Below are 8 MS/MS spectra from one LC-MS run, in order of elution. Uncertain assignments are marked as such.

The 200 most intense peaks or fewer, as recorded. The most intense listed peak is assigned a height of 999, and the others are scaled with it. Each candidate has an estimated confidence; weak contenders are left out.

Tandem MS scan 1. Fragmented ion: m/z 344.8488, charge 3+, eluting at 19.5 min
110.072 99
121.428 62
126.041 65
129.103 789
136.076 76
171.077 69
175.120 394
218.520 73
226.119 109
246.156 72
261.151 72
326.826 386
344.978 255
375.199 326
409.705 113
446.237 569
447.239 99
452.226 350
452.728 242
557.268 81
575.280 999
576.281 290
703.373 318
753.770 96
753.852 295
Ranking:
1. ITDKEAAER - firm, 99%
Error: -0.2 ppm; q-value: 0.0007; Organism: Homo sapiens; Stretches of unproven order: I1-T2, A7-E8
Matched peaks: 175.12 is y1; 375.20 is y3; 409.71 is y7(2+); 446.24 is y4; 447.24 is y4+i; 557.27 is y5-H2O; 575.28 is y5; 576.28 is y5+i; 703.37 is y6

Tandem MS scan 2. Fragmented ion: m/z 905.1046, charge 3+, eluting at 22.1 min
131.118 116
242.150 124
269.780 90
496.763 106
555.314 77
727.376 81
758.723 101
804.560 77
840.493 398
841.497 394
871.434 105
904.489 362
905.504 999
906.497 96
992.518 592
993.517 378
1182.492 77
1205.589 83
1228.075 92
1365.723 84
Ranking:
1. LQEAQM(ox)QQGPEAHKEPPAPSQGPGGK - tentative, 60%
2. none of these - tentative, 40%
Matched peaks: 242.15 is b2; 496.76 is y11(2+); 727.38 is y8; 992.52 is y11; 993.52 is y11+i; 1228.08 is y24-NH3(2+)

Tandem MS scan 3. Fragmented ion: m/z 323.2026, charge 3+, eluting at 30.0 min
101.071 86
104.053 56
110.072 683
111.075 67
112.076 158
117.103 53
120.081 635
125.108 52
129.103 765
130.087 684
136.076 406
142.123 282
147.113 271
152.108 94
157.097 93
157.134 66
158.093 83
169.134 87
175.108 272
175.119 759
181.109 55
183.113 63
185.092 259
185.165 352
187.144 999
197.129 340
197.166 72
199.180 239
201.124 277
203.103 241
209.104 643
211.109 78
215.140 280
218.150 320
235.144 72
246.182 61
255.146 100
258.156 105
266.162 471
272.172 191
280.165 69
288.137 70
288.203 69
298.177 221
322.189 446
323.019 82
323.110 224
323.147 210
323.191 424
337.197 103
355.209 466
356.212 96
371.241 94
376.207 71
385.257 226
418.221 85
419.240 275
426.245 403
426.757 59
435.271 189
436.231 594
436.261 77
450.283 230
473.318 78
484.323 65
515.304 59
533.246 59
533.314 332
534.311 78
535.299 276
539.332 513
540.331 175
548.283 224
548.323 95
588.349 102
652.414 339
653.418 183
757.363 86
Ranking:
1. LTTLLAHKA - firm, 99%
Error: -0.3 ppm; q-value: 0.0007; Organism: Homo sapiens; Stretches of unproven order: L1-T2, K8-A9
Matched peaks: 110.07 is imm(H); 111.08 is imm(H)+i; 187.14 is a2; 197.13 is b2-H2O; 201.12 is y2-NH3; 215.14 is b2; 218.15 is y2; 298.18 is b3-H2O; 322.19 is LAH internal; 337.20 is y3-H2O; 355.21 is y3; 356.21 is y3+i; 419.24 is y8-NH3(2+); 426.25 is y4; 435.27 is LLAH internal; 450.28 is LAHK internal; 539.33 is y5; 540.33 is y5+i; 652.41 is y6; 653.42 is y6+i

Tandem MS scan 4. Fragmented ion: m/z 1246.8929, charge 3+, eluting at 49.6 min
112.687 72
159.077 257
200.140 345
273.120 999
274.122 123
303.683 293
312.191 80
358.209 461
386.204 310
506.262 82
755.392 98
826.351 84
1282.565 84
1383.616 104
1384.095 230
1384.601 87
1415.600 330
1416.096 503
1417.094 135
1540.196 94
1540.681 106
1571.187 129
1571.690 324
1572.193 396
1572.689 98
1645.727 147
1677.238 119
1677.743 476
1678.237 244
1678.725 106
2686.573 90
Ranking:
1. SANIPDPLTPSESTQELHASDM(ox)PEYSVTNEFC(cam)R - tentative, 60%
2. none of these - tentative, 40%
Matched peaks: 159.08 is b2; 273.12 is b3; 274.12 is b3+i; 312.19 is PLT internal; 358.21 is a4; 386.20 is b4; 826.35 is y6; 1415.60 is y24(2+); 1416.10 is y24(2+)+i; 1571.19 is y27(2+); 1571.69 is y27(2+)+i; 1572.19 is y27(2+)+2i; 1572.69 is y27(2+)+3i; 1677.24 is y29(2+)

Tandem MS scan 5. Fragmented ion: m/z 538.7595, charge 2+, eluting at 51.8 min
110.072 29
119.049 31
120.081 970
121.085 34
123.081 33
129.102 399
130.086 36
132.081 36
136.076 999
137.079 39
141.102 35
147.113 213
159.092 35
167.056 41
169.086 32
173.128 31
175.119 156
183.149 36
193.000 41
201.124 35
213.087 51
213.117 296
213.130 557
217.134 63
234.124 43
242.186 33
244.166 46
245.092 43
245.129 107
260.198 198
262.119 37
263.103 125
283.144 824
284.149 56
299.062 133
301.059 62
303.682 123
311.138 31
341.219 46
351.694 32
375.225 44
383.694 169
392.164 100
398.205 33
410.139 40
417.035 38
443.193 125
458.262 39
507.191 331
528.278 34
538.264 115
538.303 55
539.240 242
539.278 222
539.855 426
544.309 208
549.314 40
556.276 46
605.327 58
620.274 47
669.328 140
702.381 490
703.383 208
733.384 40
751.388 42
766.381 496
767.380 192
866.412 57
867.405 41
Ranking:
1. YFPFM(ox)DLK - firm, 99%
Error: -0.4 ppm; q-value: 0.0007; Organism: Homo sapiens; Stretches of unproven order: Y1-F2, F4-M5
Matched peaks: 120.08 is imm(F); 121.09 is imm(F)+i; 129.10 is y1-H2O; 130.09 is y1-NH3; 136.08 is imm(Y); 137.08 is imm(Y)+i; 147.11 is y1; 217.13 is FP-CO internal; 242.19 is y2-H2O; 245.13 is FP internal; 260.20 is y2; 283.14 is a2; 284.15 is a2+i; 311.14 is b2; 351.69 is y6-CH4SO(2+); 375.23 is y3; 383.69 is y6(2+); 392.16 is PFM(ox) internal; 410.14 is FM(ox)D internal; 458.26 is y4-CH4SO; 507.19 is PFM(ox)D internal; 605.33 is y5-CH4SO; 620.27 is PFM(ox)DL internal; 669.33 is y5; 702.38 is y6-CH4SO; 703.38 is y6-CH4SO+i; 766.38 is y6; 767.38 is y6+i; 866.41 is b7-CH4SO

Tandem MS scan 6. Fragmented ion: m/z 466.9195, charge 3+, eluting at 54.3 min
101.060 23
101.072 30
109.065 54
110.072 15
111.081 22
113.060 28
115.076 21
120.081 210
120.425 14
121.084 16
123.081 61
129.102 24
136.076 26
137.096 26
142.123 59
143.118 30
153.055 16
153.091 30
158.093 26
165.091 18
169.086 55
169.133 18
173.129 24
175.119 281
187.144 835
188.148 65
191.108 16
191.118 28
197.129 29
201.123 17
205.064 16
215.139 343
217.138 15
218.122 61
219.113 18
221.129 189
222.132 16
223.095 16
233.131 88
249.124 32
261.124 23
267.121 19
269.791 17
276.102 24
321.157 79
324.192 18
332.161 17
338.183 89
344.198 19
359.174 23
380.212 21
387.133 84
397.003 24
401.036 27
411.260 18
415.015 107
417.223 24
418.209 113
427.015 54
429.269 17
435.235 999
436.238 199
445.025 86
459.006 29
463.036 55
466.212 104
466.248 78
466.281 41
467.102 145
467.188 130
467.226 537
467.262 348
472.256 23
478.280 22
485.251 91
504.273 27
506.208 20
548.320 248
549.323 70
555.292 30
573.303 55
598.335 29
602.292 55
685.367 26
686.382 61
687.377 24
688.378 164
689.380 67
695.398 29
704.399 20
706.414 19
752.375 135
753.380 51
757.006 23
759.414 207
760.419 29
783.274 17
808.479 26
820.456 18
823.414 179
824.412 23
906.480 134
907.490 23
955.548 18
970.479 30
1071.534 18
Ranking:
1. TLITFAGM(ox)IPYR - firm, 99%
Error: -0.7 ppm; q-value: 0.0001; Organism: Homo sapiens; Stretches of unproven order: T1-L2
Matched peaks: 120.08 is imm(F); 121.08 is imm(F)+i; 136.08 is imm(Y); 158.09 is y1-NH3; 175.12 is y1; 187.14 is a2; 188.15 is a2+i; 191.12 is FA-CO internal; 197.13 is b2-H2O; 205.06 is GM(ox) internal; 215.14 is b2; 218.12 is y3(2+); 219.11 is FA internal; 221.13 is TF-CO internal; 222.13 is TF-CO internal+i; 233.13 is PY-CO internal; 249.12 is TF internal; 261.12 is PY internal; 276.10 is AGM(ox) internal; 321.16 is y2-NH3; 338.18 is y2; 411.26 is b4-H2O; 417.22 is y3-H2O; 418.21 is y3-NH3; 429.27 is b4; 435.24 is y3; 436.24 is y3+i; 548.32 is y4; 549.32 is y4+i; 686.38 is b7-H2O; 688.38 is y6-CH4SO; 689.38 is y6-CH4SO+i; 704.40 is b7; 752.38 is y6; 753.38 is y6+i; 759.41 is y7-CH4SO; 760.42 is y7-CH4SO+i; 823.41 is y7; 824.41 is y7+i; 906.48 is y8-CH4SO; 907.49 is y8-CH4SO+i; 970.48 is y8; 1071.53 is y9

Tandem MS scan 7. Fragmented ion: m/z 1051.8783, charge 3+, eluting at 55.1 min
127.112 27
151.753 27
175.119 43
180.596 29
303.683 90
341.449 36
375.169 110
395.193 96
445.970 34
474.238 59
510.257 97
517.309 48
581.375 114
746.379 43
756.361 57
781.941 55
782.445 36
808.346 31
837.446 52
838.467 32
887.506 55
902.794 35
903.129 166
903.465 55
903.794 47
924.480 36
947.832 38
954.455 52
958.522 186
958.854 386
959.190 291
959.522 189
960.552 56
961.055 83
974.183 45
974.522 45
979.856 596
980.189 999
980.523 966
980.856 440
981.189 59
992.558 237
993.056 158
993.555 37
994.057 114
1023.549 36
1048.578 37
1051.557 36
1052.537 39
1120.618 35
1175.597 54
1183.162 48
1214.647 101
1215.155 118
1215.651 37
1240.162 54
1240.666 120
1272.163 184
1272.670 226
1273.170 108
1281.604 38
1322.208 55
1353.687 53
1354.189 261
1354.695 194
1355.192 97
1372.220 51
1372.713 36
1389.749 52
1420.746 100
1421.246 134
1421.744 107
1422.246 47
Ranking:
1. ESPPTVDSTQQPNPLPLRLPEM(ox)EPLVPR - good, 90%
Error: -1.4 ppm; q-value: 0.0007; Organism: Homo sapiens; Stretches of unproven order: E1-S2, T5-V6, S8-T9, P12-P14, P16-E23, P24-P27
Matched peaks: 175.12 is y1; 510.26 is PPTVD internal; 581.38 is y5; 781.94 is y13(2+); 782.45 is y13(2+)+i; 838.47 is y14(2+); 960.55 is y17-CH4SO(2+); 961.06 is y17-CH4SO(2+)+i; 979.86 is y26(3+); 980.19 is y26(3+)+i; 980.52 is y26(3+)+2i; 980.86 is y26(3+)+3i; 992.56 is y17(2+); 993.06 is y17(2+)+i; 993.56 is y17(2+)+2i; 1120.62 is y19(2+); 1214.65 is y21(2+); 1215.16 is y21(2+)+i; 1215.65 is y21(2+)+2i; 1240.16 is y22-CH4SO(2+); 1240.67 is y22-CH4SO(2+)+i; 1272.16 is y22(2+); 1272.67 is y22(2+)+i; 1273.17 is y22(2+)+2i; 1372.22 is y24(2+); 1372.71 is y24(2+)+i; 1420.75 is y25(2+); 1421.25 is y25(2+)+i; 1421.74 is y25(2+)+2i; 1422.25 is y25(2+)+3i

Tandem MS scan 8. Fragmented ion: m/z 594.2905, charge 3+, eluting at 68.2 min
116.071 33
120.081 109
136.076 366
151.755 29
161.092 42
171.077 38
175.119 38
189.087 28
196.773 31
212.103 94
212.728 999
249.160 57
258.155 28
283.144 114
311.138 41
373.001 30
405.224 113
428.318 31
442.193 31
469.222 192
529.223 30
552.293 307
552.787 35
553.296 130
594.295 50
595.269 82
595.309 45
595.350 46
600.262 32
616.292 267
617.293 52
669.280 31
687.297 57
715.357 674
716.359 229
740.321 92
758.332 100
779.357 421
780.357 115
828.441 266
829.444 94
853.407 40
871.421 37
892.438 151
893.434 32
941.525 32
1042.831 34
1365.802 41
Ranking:
1. STQTEASALLYFFM(ox)R - good, 90%
Error: -0.3 ppm; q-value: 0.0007; Organism: Homo sapiens; Stretches of unproven order: S1-T2, Q3-L9, F13-M14
Matched peaks: 120.08 is imm(F); 136.08 is imm(Y); 161.09 is a2; 171.08 is b2-H2O; 175.12 is y1; 189.09 is b2; 258.16 is y2-CH4SO; 405.22 is y3-CH4SO; 469.22 is y3; 529.22 is b5-H2O; 552.29 is y4-CH4SO; 553.30 is y4-CH4SO+i; 600.26 is b6-H2O; 616.29 is y4; 617.29 is y4+i; 687.30 is b7-H2O; 715.36 is y5-CH4SO; 716.36 is y5-CH4SO+i; 758.33 is b8-H2O; 779.36 is y5; 780.36 is y5+i; 828.44 is y6-CH4SO; 829.44 is y6-CH4SO+i; 871.42 is b9-H2O; 892.44 is y6; 893.43 is y6+i; 941.53 is y7-CH4SO

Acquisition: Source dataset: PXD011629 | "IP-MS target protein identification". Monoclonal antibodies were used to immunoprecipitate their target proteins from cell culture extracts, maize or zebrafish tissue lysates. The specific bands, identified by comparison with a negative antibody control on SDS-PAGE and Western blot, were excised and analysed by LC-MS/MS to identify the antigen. Digestion was done with trypsin. The fragments were produced by HCD.